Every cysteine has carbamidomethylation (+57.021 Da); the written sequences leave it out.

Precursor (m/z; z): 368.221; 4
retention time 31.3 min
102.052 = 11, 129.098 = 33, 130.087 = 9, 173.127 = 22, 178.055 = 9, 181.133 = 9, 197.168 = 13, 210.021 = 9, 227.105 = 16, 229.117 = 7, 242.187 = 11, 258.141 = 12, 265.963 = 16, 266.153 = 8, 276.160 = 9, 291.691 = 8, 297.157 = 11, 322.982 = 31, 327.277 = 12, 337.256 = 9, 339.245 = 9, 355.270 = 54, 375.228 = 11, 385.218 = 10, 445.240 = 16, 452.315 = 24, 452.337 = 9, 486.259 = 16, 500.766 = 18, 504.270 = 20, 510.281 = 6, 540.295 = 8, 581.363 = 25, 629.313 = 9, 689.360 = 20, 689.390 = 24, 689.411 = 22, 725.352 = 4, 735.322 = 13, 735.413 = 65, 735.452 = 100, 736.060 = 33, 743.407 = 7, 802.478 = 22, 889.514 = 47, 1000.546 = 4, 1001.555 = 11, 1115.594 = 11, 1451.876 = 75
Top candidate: KIIPESIGKEVEK (confidence 99%)
Elemental formula: C66H116N16O21 | Cleavages seen: 9 of 12 | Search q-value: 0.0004 | Precursor neutral mass: 1468.855 Da
Annotated peaks: 276.160 (y2) | 375.228 (y3) | 504.270 (y4) | 689.390 (y6) | 802.478 (y7) | 889.514 (y8) | 1115.594 (y10) | 242.187 (b2) | 355.270 (b3) | 452.315 (b4) | 581.363 (b5) | 130.087 (y1-NH3) | 258.141 (y2-H2O) | 486.259 (y4-H2O) | 1000.546 (y9-H2O) | 500.766 (y9-H2O++) | 337.256 (b3-H2O) | 327.277 (a3)

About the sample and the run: Cleavage enzyme: trypsin.